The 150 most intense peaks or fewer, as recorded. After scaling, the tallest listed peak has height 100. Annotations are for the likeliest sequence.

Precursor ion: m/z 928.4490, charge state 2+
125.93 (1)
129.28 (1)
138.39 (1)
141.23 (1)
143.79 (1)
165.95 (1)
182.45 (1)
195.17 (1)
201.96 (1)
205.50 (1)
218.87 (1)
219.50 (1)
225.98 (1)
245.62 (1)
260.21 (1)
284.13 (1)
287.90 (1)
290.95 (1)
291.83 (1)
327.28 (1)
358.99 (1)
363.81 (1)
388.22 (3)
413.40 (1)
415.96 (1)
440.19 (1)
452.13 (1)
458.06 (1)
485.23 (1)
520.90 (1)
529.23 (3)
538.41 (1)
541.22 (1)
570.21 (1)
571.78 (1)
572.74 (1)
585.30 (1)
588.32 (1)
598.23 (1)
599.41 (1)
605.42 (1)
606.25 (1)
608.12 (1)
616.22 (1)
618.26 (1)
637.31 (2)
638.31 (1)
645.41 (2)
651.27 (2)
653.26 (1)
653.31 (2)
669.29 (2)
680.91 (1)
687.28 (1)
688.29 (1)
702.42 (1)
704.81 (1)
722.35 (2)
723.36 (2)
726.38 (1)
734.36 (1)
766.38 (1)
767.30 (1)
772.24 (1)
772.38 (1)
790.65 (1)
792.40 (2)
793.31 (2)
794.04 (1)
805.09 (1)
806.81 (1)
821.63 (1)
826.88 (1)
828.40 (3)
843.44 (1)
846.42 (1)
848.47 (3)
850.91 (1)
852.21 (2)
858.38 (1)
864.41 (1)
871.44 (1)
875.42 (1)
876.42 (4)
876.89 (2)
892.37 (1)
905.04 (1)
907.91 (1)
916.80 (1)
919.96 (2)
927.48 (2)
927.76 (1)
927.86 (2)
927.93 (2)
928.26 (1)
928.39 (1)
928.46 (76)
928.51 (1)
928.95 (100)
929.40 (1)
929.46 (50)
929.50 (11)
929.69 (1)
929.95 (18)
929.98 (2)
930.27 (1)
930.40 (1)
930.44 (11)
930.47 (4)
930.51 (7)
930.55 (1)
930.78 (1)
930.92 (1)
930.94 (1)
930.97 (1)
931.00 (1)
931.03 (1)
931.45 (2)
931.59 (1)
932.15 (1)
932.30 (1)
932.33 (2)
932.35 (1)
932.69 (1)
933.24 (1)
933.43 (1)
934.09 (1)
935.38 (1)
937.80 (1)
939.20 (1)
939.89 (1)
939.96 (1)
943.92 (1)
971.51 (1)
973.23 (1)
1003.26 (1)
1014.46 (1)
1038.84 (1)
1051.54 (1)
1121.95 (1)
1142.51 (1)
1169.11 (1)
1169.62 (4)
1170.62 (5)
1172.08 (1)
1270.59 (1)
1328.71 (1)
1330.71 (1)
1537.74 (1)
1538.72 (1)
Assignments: y4 = 388.22, b5 = 529.23, y11(2+) = 585.30, b6-H2O = 598.23, b7-H2O = 669.29, b7 = 687.28, b7 isotope = 688.29, b8-NH3 = 767.30, b16(2+) = 826.88, y8 = 843.44, prec-NH3(2+) = 919.96, y9 = 971.51, b11 = 1142.51, y11 = 1169.62, y11 isotope = 1170.62, b12 = 1270.59, b15-H2O = 1537.74, b15-NH3 = 1538.72
Match: VGEQDSAPTQEKPTSPGK [90%]
Mods: none; Precursor mass error: -6.7 ppm; Intensity explained: 7%; Bonds covered: 8 of 17; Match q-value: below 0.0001; Protein match: Sorbin and SH3 domain-containing protein 1 (SORBS1, Q9BX66); Location: 336-353; Species: Homo sapiens; Stretches of unproven order: V1-D5, S6-A7, P8-T9, P13-T14, S15-P16, G17-K18

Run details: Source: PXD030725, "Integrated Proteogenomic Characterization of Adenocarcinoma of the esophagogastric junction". The sample was prepared from Homo sapiens. The digestion used trypsin. Tandem mass spectra were obtained on autoflex.